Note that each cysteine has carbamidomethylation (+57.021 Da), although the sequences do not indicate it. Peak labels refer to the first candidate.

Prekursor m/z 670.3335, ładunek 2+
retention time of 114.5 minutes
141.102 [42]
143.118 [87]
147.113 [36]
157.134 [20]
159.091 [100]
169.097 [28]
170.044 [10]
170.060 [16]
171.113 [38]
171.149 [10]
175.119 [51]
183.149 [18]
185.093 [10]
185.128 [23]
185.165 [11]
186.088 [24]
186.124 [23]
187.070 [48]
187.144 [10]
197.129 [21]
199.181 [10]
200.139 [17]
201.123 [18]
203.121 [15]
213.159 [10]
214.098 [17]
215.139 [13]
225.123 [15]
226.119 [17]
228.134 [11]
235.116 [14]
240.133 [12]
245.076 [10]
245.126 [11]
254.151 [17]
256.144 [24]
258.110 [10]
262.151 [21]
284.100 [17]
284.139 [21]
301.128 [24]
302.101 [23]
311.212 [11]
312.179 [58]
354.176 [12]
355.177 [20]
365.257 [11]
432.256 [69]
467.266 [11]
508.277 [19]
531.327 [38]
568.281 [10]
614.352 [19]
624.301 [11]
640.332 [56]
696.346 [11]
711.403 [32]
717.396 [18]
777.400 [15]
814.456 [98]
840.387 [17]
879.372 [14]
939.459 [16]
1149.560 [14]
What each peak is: 159.091 = imm(W) | 814.456 = y7 | 432.256 = y4 | 175.119 = y1 | 531.327 = y5 | 262.151 = y2 | 197.129 = a2 | 254.151 = a3 | 225.123 = b2 | 245.126 = y2-NH3
Proposed sequence: (-17.03)-QLGEDPWVGISR
Confidence in the match: 99%
Alternative assignments: none close
Modified residues: cyclisation to pyroglutamate on the N-terminus
Calculated monoisotopic mass: 1338.6568 Da
Precursor mass error: -3.3 ppm
Explained intensity: 28%
Bonds covered: 6 of 11
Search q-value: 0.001
From protein: 30S ribosomal protein S1 (rpsA, Q1LQG8)
Location: 266-277
Order taken from the database: Q1-L2, G3-D5, P6-W7, G9-I10

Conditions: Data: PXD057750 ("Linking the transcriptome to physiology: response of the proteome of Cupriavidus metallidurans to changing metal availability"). Sample origin: Cupriavidus metallidurans CH34. The sample: medium: Tris-buffered mineral salt medium with sodium gluconate. Digested with trypsin. Peptides were fragmented with HCD and the spectra were recorded on Orbitrap Exploris 480.